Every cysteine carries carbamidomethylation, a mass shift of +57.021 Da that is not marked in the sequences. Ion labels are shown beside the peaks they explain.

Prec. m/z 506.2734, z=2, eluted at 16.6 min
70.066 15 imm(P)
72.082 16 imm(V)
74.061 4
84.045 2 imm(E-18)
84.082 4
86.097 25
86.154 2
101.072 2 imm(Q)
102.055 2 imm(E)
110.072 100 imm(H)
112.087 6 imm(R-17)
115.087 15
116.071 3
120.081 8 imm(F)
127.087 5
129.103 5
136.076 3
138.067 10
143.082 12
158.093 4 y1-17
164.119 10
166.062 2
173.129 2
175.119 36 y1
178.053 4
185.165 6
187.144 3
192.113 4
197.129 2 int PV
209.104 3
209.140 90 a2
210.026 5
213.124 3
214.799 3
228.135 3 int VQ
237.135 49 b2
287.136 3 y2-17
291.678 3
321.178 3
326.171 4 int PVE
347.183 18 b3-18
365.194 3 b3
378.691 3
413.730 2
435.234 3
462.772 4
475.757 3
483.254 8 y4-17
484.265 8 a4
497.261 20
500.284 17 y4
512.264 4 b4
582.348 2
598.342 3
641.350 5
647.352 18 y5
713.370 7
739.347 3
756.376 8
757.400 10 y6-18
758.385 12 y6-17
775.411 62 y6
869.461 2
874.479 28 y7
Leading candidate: HVQFPVER
ID confidence: 99%
Elemental formula: C46H70N14O12
Monoisotopic mass: 1010.5298 Da
Error: +2.5 ppm
Share of listed intensity explained: 72%
Cleavages seen: 5 of 7
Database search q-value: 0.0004
Protein match: Putative Glycogen debranching enzyme (NITINOP_2710, A0A0S4L0X7)
Protein's organism: Candidatus Nitrospira
Measured neutral mass: 1010.532 Da
Order taken from the database: P5-E7

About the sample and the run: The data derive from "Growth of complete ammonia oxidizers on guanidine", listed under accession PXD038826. Organism: Candidatus Nitrospira inopinata. enzyme=trypsin. The instrument was Q Exactive HF, and the fragmentation method was HCD.